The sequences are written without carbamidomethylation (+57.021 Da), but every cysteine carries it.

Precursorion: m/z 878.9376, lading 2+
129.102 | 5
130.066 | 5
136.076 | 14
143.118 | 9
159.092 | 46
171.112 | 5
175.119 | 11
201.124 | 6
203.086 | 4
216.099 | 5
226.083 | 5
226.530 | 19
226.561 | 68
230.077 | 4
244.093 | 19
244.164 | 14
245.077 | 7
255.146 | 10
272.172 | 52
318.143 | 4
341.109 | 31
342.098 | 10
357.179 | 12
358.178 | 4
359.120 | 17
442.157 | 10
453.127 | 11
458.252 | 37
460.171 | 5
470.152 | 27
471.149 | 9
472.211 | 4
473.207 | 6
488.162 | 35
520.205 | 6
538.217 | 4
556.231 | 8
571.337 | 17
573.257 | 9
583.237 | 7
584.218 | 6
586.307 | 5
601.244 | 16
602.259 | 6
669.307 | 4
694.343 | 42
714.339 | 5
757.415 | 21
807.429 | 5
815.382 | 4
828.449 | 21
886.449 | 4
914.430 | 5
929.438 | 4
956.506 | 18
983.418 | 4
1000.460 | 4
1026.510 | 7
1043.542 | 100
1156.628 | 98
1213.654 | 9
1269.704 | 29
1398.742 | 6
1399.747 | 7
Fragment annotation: imm(W) (159.09), y1 (175.12), internal IS (201.12), internal SQ (216.10), internal NE-H2O (226.08), internal DN (230.08), internal NE (244.09), b2 (245.08), y2-NH3 (255.15), y2 (272.17), b3-H2O (341.11), b3-NH3 (342.10), internal NEI (357.18), b3 (359.12), y3 (458.25), b4-H2O (470.15), b4 (488.16), y4 (571.34), b5-H2O (583.24), b5-NH3 (584.22), b5 (601.24), b6 (714.34), y5 (757.42), y6 (828.45), y7 (956.51), b9 (1000.46), y8-NH3 (1026.51), y8 (1043.54), y9 (1156.63), y10 (1269.70), y11 (1398.74), y11 isotope (1399.75)
Best hit: EDNEIISQAWLWPR
Conf.: 99%
Modifications: none; Elemental formula: C80H117N21O24; Calculated mass: 1755.8580 Da; Error: +1.5 ppm; Intensity explained: 69%; Bonds covered: 12 of 13; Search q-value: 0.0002; From protein: Pyruvate decarboxylase (FOMPIDRAFT_1025354, S8DTF3); Location: 379-392

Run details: The sample comes from Fomitopsis pinicola. The peptides come from proteins digested with trypsin. Acquired on Orbitrap Exploris 480.